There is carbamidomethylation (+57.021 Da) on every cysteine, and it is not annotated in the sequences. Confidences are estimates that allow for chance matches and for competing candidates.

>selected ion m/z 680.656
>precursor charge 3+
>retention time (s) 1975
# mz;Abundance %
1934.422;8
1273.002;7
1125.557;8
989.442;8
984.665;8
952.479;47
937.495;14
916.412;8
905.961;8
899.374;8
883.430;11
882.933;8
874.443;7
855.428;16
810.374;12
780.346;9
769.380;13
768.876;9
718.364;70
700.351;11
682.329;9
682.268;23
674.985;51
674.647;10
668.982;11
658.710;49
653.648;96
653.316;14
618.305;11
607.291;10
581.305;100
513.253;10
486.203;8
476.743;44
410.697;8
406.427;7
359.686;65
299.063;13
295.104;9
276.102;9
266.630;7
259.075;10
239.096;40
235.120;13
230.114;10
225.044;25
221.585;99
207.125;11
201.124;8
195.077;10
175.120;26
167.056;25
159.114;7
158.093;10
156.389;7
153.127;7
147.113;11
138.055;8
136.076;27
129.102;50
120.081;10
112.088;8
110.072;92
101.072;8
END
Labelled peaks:
mz,ion
175.120,y1
581.305,y5
718.364,y6
359.686,y6^2
855.428,y7
952.479,y8
476.743,y8^2
700.351,y12^2
768.876,y13^2
882.933,y15^2
276.102,b2
916.412,b7
158.093,y1-NH3
618.305,y11-NH3^2
259.075,b2-NH3
486.203,b4-H2O
899.374,b7-NH3
101.072,a1
674.647,p-H2O^3
674.985,p-NH3^3
207.125,PH-CO internal
235.120,PH internal
110.072,imm(H)
112.088,imm(R-NH3)
120.081,imm(F)
136.076,imm(Y)
769.380,y13^2 M+1
883.430,y15^2 M+1
Candidate: QM(+15.99)LDHFQATPHHGVYSR
Estimated confidence: 0.99
Elemental formula: C89H130N28O26S; Matched intensity: 52%; Bonds covered: 9 of 16; Taxon: Homo sapiens; Precursor neutral mass: 2038.946 Da; Residues whose order the peaks leave open: Q1-M2, L3-D4, F6-Q7, A8-T9, G13-S16

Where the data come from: Sample species: Homo sapiens. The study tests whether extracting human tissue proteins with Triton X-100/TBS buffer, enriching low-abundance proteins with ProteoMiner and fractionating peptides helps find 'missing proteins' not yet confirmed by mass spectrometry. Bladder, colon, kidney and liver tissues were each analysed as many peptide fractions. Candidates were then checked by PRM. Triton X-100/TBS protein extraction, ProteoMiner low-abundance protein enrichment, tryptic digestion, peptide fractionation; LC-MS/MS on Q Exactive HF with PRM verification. The sample: material: bladder tissue; method: LC-MS/MS, Q Exactive HF. Digestion: trypsin. Peptides were fragmented with HCD.